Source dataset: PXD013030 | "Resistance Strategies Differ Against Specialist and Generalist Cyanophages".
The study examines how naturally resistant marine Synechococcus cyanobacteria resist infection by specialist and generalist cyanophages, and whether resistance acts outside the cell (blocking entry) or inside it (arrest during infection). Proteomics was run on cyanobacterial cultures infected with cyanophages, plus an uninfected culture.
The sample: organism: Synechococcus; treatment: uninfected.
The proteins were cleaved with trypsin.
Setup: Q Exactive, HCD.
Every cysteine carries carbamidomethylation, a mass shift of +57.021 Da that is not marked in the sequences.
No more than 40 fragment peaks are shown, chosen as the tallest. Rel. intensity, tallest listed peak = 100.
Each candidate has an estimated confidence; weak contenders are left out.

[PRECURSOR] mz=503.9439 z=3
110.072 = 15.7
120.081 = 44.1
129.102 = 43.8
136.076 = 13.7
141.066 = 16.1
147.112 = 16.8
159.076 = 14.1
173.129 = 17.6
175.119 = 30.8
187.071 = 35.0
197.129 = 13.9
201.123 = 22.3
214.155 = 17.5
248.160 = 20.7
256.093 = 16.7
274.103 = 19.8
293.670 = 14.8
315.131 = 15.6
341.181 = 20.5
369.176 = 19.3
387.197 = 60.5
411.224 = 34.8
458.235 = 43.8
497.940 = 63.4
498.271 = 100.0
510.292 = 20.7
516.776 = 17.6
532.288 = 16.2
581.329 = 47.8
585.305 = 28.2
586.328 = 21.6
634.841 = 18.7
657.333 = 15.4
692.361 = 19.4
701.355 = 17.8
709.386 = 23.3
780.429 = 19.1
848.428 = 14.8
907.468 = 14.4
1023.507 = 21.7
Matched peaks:
- y1 +R, 175.119
- y3 +PD, 387.197
- y4 +A, 458.235
- y5 +K, 586.328
- y5²⁺, 293.670
- y6 +D, 701.355
- y7 +F, 848.428
- y9²⁺ +AL, 516.776
- y10²⁺ +H, 585.305
- y11²⁺ +V, 634.841
- b5-NH3, 532.288
- b8-NH3, 907.468
- a2, 214.155
- prec-H2O³⁺, 497.940
- prec-NH3³⁺, 498.271
- imm(H), 110.072
- imm(F), 120.081
Top candidate: QLVHALFDKAPDR, near certain
Modifications: none | Elemental formula: C68H108N20O19 | Calculated mass: 1508.8100 Da | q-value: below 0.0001 | Observed mass: 1508.810 Da | Residues whose order the peaks leave open: Q1-L2, A5-L6, P11-D12